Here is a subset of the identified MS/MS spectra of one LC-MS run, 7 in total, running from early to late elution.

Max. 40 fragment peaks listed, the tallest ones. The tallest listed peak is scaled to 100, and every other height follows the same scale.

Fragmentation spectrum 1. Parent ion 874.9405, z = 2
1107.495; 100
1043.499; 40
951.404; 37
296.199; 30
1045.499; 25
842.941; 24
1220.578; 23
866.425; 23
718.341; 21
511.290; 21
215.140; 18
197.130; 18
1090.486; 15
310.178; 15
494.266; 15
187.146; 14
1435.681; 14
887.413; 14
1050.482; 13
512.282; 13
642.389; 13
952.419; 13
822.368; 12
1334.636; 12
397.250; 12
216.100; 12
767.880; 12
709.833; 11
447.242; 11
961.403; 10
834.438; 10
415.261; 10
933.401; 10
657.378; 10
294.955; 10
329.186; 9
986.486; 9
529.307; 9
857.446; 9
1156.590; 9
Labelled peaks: 1107.50 (y9), 1043.50 (y9-CH4SO), 951.40 (y7), 296.20 (b3-H2O), 842.94 (prec-CH4SO++), 1220.58 (y10), 866.43 (prec-NH3++), 718.34 (y12++), 511.29 (b5-H2O), 215.14 (b2), 197.13 (b2-H2O), 1090.49 (y9-NH3), 310.18 (y2), 187.15 (a2), 1435.68 (y12), 887.41 (y7-CH4SO), 1050.48 (y8), 512.28 (b5-NH3), 642.39 (b6), 822.37 (y6), 1334.64 (y11), 397.25 (b4-H2O), 216.10 (int(TN)), 767.88 (y13++), 709.83 (y12-NH3++), 447.24 (y3), 415.26 (b4), 933.40 (y7-H2O), 329.19 (int(TNL)), 986.49 (y8-CH4SO), 529.31 (b5), 1156.59 (y10-CH4SO)
First choice: LTVTNLGVENM(ox)NHYK, very strong, 99%
PTMs: oxidation on M11
Mass error: +5.8 ppm

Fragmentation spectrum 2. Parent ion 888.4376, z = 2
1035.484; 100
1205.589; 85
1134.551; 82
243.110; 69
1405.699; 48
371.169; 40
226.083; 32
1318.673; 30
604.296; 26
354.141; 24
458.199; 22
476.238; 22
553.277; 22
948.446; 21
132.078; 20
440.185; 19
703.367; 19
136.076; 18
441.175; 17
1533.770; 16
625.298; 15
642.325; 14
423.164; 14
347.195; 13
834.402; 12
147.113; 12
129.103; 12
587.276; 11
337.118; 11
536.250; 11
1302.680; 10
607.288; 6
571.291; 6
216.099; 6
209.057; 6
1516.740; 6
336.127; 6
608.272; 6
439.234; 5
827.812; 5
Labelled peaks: 1035.48 (y10), 1205.59 (y12), 1134.55 (y11), 243.11 (b2), 1405.70 (y14), 371.17 (b3), 226.08 (b2-NH3), 1318.67 (y13), 354.14 (b3-NH3), 458.20 (b4), 553.28 (b5-H2O), 440.19 (b4-H2O), 703.37 (y14++), 441.18 (b4-NH3), 1533.77 (y15), 625.30 (b6-NH3), 642.33 (b6), 571.29 (b5), 216.10 (int(QS)), 1516.74 (y15-NH3)
First choice: NQQSLAVSNMGARSKGQ, strong, 90%
PTMs: none
Mass error: -7.8 ppm

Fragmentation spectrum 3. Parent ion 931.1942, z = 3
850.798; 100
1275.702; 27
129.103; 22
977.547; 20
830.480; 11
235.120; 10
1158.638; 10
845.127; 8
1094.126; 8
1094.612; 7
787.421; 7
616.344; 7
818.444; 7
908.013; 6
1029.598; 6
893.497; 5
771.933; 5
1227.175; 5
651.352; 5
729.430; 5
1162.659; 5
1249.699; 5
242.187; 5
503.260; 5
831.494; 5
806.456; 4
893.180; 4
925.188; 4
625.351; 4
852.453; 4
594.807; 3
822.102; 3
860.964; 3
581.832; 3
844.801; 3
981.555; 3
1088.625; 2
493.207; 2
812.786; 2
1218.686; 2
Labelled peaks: 850.80 (y22+++), 1275.70 (y22++), 977.55 (y8), 830.48 (y7), 235.12 (int(PH)), 1158.64 (y20++), 1094.13 (y19++), 616.34 (y5), 818.44 (y21+++), 908.01 (b16++), 1029.60 (y18++), 893.50 (y23+++), 771.93 (b13++), 1227.18 (y21++), 729.43 (y6), 1162.66 (y10), 1249.70 (y11), 242.19 (b2), 503.26 (y4), 806.46 (b14-H2O++), 925.19 (prec-H2O+++), 625.35 (y11++), 581.83 (y10++), 981.56 (b17++), 1088.63 (b19++), 493.21 (int(PHEE))
First choice: LKPHEEPLRSEILSGKFTILNVRD, very strong, 99%
PTMs: none
Mass error: +7.7 ppm

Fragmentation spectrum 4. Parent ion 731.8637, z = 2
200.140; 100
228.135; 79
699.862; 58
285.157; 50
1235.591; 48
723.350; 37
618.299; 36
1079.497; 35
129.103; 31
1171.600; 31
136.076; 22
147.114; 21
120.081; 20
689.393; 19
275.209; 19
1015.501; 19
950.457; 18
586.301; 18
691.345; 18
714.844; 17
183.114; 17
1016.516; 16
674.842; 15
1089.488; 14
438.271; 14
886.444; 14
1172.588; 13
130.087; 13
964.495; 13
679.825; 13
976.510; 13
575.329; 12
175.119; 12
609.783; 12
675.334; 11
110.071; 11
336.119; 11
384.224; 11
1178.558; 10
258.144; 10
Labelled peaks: 200.14 (a2), 228.14 (b2), 699.86 (prec-CH4SO++), 285.16 (b3), 1235.59 (y10), 723.35 (prec-NH3++), 618.30 (y10++), 1079.50 (y8), 129.10 (y1-H2O), 136.08 (Y immonium), 147.11 (y1), 275.21 (y2), 1015.50 (y8-CH4SO), 950.46 (y7), 586.30 (y10-CH4SO++), 674.84 (y11++), 438.27 (y3), 130.09 (y1-NH3), 575.33 (y4), 609.78 (y10-NH3++), 110.07 (H immonium), 384.22 (b4), 1178.56 (y9)
First choice: NLGVENM(ox)NHYKK, very strong, 99%
PTMs: oxidation on M7
Mass error: +6.4 ppm

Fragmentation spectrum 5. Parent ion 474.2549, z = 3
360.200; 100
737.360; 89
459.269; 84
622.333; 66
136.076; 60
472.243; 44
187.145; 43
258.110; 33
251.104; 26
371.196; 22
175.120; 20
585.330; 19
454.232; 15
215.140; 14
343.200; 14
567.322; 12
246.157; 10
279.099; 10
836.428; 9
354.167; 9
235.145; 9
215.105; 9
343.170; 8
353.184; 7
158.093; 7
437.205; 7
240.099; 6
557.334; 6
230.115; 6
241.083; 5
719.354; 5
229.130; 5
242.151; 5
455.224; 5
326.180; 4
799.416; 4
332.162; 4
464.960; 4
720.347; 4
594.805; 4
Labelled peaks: 360.20 (y3), 737.36 (y6), 459.27 (y4), 622.33 (y5), 136.08 (Y immonium), 472.24 (b4), 187.15 (a2), 258.11 (int(QE)), 251.10 (int(DY-CO)), 371.20 (int(IQE)), 175.12 (y1), 585.33 (b5), 454.23 (b4-H2O), 215.14 (b2), 343.20 (b3), 567.32 (b5-H2O), 246.16 (y2), 279.10 (int(DY)), 836.43 (y7), 215.11 (int(VD)), 343.17 (y3-NH3), 353.18 (int(IQE-H2O)), 158.09 (y1-NH3), 240.10 (int(QE-H2O)), 557.33 (a5), 230.12 (int(QE-CO)), 719.35 (y6-H2O), 229.13 (y2-NH3), 242.15 (int(IQ)), 799.42 (b7), 594.81 (y10-H2O++)
First choice: TIQELVDYVNAR, very strong, 99%
PTMs: none
Mass error: +5.0 ppm

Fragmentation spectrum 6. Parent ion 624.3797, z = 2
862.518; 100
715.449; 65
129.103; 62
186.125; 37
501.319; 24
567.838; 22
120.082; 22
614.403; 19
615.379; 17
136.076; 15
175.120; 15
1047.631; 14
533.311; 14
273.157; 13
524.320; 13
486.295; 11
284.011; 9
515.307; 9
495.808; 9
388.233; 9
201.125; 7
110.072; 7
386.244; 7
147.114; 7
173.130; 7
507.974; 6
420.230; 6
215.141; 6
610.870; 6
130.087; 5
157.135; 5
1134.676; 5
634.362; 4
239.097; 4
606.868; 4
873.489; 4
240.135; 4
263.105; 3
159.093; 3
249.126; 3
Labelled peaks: 862.52 (y7), 715.45 (y6), 186.13 (int(GK)), 501.32 (y4), 567.84 (y10++), 120.08 (F immonium), 614.40 (y5), 615.38 (prec-H2O++), 175.12 (y1), 1047.63 (y9), 533.31 (b5), 273.16 (int(SGK)), 524.32 (y9++), 515.31 (b5-H2O), 495.81 (y8++), 388.23 (y3), 201.13 (b2), 386.24 (b4), 173.13 (a2), 420.23 (int(SGKF)), 215.14 (int(TI)), 1134.68 (y10), 634.36 (b6), 240.14 (b3-H2O), 249.13 (int(FT))
First choice: LSGKFTILNVR, very strong, 99%
PTMs: none
Mass error: +4.1 ppm

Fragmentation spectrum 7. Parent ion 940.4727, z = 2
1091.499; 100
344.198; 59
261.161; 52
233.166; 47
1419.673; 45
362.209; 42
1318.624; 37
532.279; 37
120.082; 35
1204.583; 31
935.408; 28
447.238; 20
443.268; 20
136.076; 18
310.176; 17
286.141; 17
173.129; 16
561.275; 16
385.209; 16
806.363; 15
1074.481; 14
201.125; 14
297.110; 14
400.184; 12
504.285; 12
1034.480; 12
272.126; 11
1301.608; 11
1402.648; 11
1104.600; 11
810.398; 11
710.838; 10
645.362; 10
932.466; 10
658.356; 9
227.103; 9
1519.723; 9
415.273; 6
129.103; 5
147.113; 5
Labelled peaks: 1091.50 (y9), 344.20 (b3-H2O), 261.16 (b2), 233.17 (a2), 1419.67 (y12), 362.21 (b3), 1318.62 (y11), 120.08 (F immonium), 1204.58 (y10), 935.41 (y7), 447.24 (y3), 443.27 (b4-H2O), 136.08 (Y immonium), 310.18 (y2), 286.14 (int(GVE)), 173.13 (int(TV-CO)), 561.28 (y4), 806.36 (y6), 201.13 (int(TV)), 400.18 (int(GVEN)), 1034.48 (y8), 1301.61 (y11-NH3), 1402.65 (y12-NH3), 810.40 (y14++), 658.36 (b6-H2O), 129.10 (y1-H2O), 147.11 (y1)
First choice: FLTVTNLGVENMNHYK, very strong, 99%
PTMs: none
Mass error: +0.5 ppm

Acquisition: Taxonomy: Homo sapiens. Peptide fragmentation: HCD.